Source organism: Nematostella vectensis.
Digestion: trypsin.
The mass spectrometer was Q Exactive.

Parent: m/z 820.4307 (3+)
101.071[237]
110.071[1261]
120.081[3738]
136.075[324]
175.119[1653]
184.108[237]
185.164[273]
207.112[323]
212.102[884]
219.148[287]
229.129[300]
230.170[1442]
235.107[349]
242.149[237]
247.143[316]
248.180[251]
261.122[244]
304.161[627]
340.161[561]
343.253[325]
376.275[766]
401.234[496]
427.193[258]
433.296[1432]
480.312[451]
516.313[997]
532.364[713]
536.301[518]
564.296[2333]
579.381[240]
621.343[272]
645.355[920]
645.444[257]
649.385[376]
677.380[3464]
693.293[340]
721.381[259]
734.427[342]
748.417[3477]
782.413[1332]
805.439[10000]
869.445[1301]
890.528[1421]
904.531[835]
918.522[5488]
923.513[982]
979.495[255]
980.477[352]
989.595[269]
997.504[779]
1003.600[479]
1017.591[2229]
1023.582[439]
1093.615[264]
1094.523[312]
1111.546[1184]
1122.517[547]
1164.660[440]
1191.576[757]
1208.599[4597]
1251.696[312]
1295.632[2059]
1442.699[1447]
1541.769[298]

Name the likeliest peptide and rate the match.
1. (+229.16)-GNYLAGLVFSPNQSHELVER, probability 90%

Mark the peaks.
[(805.44, "b6"), (918.52, "b7"), (1208.60, "y10"), (120.08, "immonium F"), (748.42, "b5"), (677.38, "b4"), (564.30, "b3"), (1017.59, "b8"), (1295.63, "y11"), (175.12, "y1"), (1442.70, "y12"), (230.17, "cleaved tag"), (890.53, "a7"), (782.41, "y6"), (869.45, "y7"), (110.07, "immonium H"), (1111.55, "y9"), (516.31, "y4"), (645.36, "y5"), (212.10, "int PN"), (997.50, "y8"), (1191.58, "y10-17"), (304.16, "y2"), (340.16, "int PNQ"), (536.30, "a3"), (401.23, "b2"), (1164.66, "b9"), (649.39, "a4"), (980.48, "y8-17"), (235.11, "int FS"), (693.29, "int PNQSHE"), (136.08, "immonium Y"), (207.11, "int FS-28"), (247.14, "int VF"), (1251.70, "b10"), (1094.52, "y9-17"), (1541.77, "y13"), (219.15, "int VF-28"), (989.60, "a8"), (427.19, "int SPNQ"), (979.50, "y8-18"), (184.11, "int PN-28"), (242.15, "int LAG"), (101.07, "immonium Q")]

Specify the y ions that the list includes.
y1, y2, y4, y5, y6, y7, y8, y9, y10, y11, y12 and y13.

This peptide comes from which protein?
FERM domain-containing protein (NEMVEDRAFT_v1g21807, A7SJJ3), residues 121 to 140.